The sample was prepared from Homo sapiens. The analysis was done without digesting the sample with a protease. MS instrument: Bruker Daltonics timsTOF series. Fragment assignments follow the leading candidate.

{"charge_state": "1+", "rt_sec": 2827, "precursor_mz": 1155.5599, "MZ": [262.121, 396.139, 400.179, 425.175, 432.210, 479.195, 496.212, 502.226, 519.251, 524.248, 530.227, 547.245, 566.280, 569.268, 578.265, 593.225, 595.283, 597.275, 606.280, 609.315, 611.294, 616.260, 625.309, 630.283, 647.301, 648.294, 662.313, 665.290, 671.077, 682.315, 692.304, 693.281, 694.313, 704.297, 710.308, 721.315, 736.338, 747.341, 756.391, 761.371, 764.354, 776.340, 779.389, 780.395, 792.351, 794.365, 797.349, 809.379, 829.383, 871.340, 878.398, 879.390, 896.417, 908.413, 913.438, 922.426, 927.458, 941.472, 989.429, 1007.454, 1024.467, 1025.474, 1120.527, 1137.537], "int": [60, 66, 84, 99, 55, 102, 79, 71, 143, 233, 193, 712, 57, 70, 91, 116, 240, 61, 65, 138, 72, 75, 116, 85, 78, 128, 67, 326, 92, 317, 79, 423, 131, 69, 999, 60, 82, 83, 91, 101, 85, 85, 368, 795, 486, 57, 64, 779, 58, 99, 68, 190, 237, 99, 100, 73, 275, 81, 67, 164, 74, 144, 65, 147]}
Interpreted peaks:
609.315	y5
756.391	y6 +F
941.472	y8 +AN
400.179	b4
547.245	b5 +F
710.308	b6 +Y
809.379	b7 +V
896.417	b8 +S
1024.467	b9 +Q
530.227	b5-NH3
692.304	b6-H2O
693.281	b6-NH3
792.351	b7-NH3
878.398	b8-H2O
879.390	b8-NH3
1007.454	b9-NH3
519.251	a5
682.315	a6
1137.537	p-H2O
262.121	internal-NF
425.175	internal-NFY
496.212	internal-ANFY
524.248	internal-NFYV
Best hit: DVANFYVSQL
Confidence: 99%
Mass error: -7.1 ppm; Bonds covered: 7 of 9; Protein match: Gem-associated protein 7 (GEMIN7, Q9H840); Organism: Homo sapiens